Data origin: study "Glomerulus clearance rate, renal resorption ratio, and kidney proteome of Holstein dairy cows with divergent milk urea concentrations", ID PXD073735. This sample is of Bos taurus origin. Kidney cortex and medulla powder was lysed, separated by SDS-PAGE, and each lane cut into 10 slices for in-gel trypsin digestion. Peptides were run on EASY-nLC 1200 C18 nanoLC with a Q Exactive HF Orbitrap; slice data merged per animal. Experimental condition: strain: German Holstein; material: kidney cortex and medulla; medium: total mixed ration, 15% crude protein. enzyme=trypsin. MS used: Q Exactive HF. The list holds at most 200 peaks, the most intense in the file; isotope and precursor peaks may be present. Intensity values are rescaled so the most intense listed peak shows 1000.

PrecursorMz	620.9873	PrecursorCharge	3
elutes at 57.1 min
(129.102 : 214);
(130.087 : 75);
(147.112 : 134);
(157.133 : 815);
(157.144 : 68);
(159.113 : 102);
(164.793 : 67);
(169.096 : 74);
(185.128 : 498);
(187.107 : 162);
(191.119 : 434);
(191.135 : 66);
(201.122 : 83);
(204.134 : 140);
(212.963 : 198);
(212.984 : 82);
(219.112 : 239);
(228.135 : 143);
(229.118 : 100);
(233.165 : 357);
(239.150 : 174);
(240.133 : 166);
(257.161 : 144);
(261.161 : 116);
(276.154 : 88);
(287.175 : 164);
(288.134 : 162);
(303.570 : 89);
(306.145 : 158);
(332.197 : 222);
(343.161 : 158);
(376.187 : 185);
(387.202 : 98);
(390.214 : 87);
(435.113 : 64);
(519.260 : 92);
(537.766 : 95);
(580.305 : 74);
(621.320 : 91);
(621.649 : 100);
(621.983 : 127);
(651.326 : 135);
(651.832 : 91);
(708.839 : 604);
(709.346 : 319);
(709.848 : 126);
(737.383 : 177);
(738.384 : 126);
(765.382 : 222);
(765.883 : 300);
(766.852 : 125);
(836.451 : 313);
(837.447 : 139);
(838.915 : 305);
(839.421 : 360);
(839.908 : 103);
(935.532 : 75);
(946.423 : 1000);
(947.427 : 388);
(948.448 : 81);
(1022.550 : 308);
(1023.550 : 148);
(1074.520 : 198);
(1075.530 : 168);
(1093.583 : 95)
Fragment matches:
ion	m/z
y1-18	129.102
y1-17	130.087
y1	147.112
a2	157.133
b2	185.128
y2-17	187.107
int. LD-28	201.122
y2	204.134
int. VQ	228.135
int. LD	229.118
int. LF-28	233.165
int. QK	257.161
int. LF	261.161
b3	332.197
int. DVQ	343.161
int. FLD	376.187
y3	390.214
y4	519.260
y9^2	537.766
y11^2	651.326
y11^2 isotope	651.832
y12^2	708.839
y12^2 isotope	709.346
y12^2 2nd isotope	709.848
y13^2	765.382
y13^2 isotope	765.883
y14^2	838.915
y14^2 isotope	839.421
y8	946.423
y8 isotope	947.427
y9	1074.520
y9 isotope	1075.530
Top candidate: ALFLDVQKPSQDEWGK (confident, 99%)
PTMs: none; Chemical formula: C85H129N21O26; Calculated mass: 1859.9418 Da; Explained intensity: 64%; Bond coverage: 10 of 15